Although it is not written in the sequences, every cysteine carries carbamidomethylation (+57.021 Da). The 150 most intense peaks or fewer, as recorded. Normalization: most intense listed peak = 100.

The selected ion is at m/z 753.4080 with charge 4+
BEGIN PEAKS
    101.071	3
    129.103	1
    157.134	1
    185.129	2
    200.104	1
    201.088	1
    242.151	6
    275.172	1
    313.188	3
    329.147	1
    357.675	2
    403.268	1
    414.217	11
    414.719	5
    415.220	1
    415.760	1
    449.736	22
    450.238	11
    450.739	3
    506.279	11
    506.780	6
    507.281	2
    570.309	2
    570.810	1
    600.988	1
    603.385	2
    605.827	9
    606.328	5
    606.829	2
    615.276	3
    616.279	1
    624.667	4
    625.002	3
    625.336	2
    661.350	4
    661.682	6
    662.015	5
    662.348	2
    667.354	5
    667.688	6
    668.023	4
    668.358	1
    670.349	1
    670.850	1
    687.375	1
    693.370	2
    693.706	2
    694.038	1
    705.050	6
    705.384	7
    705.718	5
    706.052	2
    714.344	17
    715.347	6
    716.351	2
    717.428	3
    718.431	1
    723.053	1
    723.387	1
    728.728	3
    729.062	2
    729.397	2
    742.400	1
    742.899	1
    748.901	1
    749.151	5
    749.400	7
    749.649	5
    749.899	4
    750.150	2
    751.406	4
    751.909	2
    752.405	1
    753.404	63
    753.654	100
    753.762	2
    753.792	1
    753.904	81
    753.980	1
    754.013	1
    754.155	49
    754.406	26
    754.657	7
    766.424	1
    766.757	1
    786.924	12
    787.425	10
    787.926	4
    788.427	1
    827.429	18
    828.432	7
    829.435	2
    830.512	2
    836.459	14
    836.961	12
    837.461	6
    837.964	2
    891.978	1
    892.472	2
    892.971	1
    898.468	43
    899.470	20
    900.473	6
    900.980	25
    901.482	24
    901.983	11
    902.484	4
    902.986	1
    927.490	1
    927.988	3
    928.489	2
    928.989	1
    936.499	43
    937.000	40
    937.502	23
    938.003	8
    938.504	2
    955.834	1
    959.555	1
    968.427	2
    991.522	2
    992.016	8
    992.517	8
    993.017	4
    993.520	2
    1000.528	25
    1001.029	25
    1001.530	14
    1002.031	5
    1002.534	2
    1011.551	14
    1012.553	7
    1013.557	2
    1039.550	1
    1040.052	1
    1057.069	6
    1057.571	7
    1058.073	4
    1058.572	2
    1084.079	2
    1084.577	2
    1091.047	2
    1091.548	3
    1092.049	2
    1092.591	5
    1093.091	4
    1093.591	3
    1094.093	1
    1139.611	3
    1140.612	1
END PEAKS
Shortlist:
1) [+42.0106]-ASREEVLALQAEVAQREEELNSLKQK - 99%
Modifications: acetylation on the N-terminus | Molecular formula: C127H216N38O46 | Mass error: +9.9 ppm | Bonds covered: 18 of 25 | Source protein: Adenylyltransferase and sulfurtransferase MOCS3 (MOCS3, O95396) | Position in protein: 2-27 | Protein's organism: Homo sapiens | Neutral mass: 3009.603 Da
Peak labels: 753.654 -> prec 4+ isotope | 753.904 -> prec 4+ 2nd isotope | 753.404 -> prec 4+ | 754.155 -> prec 4+ 3rd isotope | 936.499 -> y_16 2+ | 898.468 -> b_8 | 937.000 -> y_16 2+ isotope | 1000.528 -> y_17 2+ | 900.980 -> y_15 2+ | 1001.029 -> y_17 2+ isotope | 901.482 -> y_15 2+ isotope | 937.502 -> y_16 2+ 2nd isotope | 449.736 -> b_8 2+ | 899.470 -> b_8 isotope | 827.429 -> b_7 | 714.344 -> b_6 | 836.459 -> y_14 2+ | 1001.530 -> y_17 2+ 2nd isotope | 1011.551 -> b_9 | 836.961 -> y_14 2+ isotope | 786.924 -> y_13 2+ | 414.217 -> b_7 2+ | 506.279 -> b_9 2+ | 901.983 -> y_15 2+ 2nd isotope | 450.238 -> b_8 2+ isotope | 787.425 -> y_13 2+ isotope | 605.827 -> b_11 2+ | 992.016 -> y_17-NH3 2+ | 992.517 -> y_17-NH3 2+ isotope | 938.003 -> y_16 2+ 3rd isotope | 1012.553 -> b_9 isotope | 705.384 -> y_18 3+ isotope | 1057.571 -> y_18 2+ isotope | 828.432 -> b_7 isotope | 749.400 -> prec-NH3 4+ isotope | 705.050 -> y_18 3+ | 715.347 -> b_6 isotope | 1057.069 -> y_18 2+ | 667.688 -> y_17 3+ isotope | 242.151 -> internal LQ | 506.780 -> b_9 2+ isotope | 837.461 -> y_14 2+ 2nd isotope | 900.473 -> b_8 2nd isotope | 606.328 -> b_11 2+ isotope | 1002.031 -> y_17 2+ 3rd isotope | 749.649 -> prec-NH3 4+ 2nd isotope | 667.354 -> y_17 3+ | 414.719 -> b_7 2+ isotope | 1092.591 -> y_19 2+ | 749.151 -> prec-NH3 4+ | 705.718 -> y_18 3+ 2nd isotope | 1093.091 -> y_19 2+ isotope | 902.484 -> y_15 2+ 3rd isotope | 749.899 -> prec-NH3 4+ 3rd isotope | 1058.073 -> y_18 2+ 2nd isotope | 787.926 -> y_13 2+ 2nd isotope | 624.667 -> y_16 3+ | 993.017 -> y_17-NH3 2+ 2nd isotope | 668.023 -> y_17 3+ 2nd isotope | 751.406 -> y_12 2+ | 1093.591 -> y_19 2+ 2nd isotope | 927.988 -> y_16-NH3 2+ | 313.188 -> internal ALQ | 625.002 -> y_16 3+ isotope | 615.276 -> b_5 | 717.428 -> y_6 | 1091.548 -> b_19 2+ isotope | 450.739 -> b_8 2+ 2nd isotope | 101.071 -> immonium Q | 1139.611 -> b_10 | 728.728 -> y_19 3+ | 751.909 -> y_12 2+ isotope | 993.520 -> y_17-NH3 2+ 3rd isotope | 991.522 -> y_17-H2O 2+ | 1013.557 -> b_9 2nd isotope | 729.397 -> y_19 3+ 2nd isotope | 729.062 -> y_19 3+ isotope | 829.435 -> b_7 2nd isotope | 570.309 -> b_10 2+ | 357.675 -> b_6 2+ | 928.489 -> y_16-NH3 2+ isotope | 892.472 -> y_15-NH3 2+ | 606.829 -> b_11 2+ 2nd isotope | 706.052 -> y_18 3+ 3rd isotope | 507.281 -> b_9 2+ 2nd isotope | 1091.047 -> b_19 2+ | 185.129 -> internal LA | 837.964 -> y_14 2+ 3rd isotope | 603.385 -> y_5 | 1058.572 -> y_18 2+ 3rd isotope | 830.512 -> y_7 | 1092.049 -> b_19 2+ 2nd isotope | 1084.577 -> y_19-NH3 2+ isotope | 1084.079 -> y_19-NH3 2+ | 716.351 -> b_6 2nd isotope | 625.336 -> y_16 3+ 2nd isotope | 275.172 -> y_2 | 570.810 -> b_10 2+ isotope | 1140.612 -> b_10 isotope | 329.147 -> internal QAE | 742.899 -> y_12-H2O 2+ isotope | 403.268 -> y_3 | 752.405 -> y_12 2+ 2nd isotope | 129.103 -> y_1-H2O | 600.988 -> y_15 3+ | 1094.093 -> y_19 2+ 3rd isotope | 415.220 -> b_7 2+ 2nd isotope | 927.490 -> y_16-H2O 2+ | 200.104 -> internal QA | 415.760 -> y_7 2+ | 742.400 -> y_12-H2O 2+ | 928.989 -> y_16-NH3 2+ 2nd isotope | 670.349 -> b_12 2+ | 748.901 -> prec-H2O 4+ | 892.971 -> y_15-NH3 2+ isotope | 668.358 -> y_17 3+ 3rd isotope | 670.850 -> b_12 2+ isotope | 157.134 -> internal LA-CO | 891.978 -> y_15-H2O 2+ | 616.279 -> b_5 isotope | 687.375 -> y_11 2+ | 959.555 -> y_8 | 766.757 -> y_20 3+ isotope | 788.427 -> y_13 2+ 3rd isotope | 201.088 -> b_2 | 766.424 -> y_20 3+ | 718.431 -> y_6 isotope

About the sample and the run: Organism of origin: Homo sapiens. Recorded for this sample: clinical group: histologically normal; time: fetal; material: ovary; extract: basic reversed-phase peptide fractionation; method: basic reversed-phase fractionation, LTQ Orbitrap Velos; fraction: 08. The enzyme used for digestion was trypsin. Fragmented using HCD.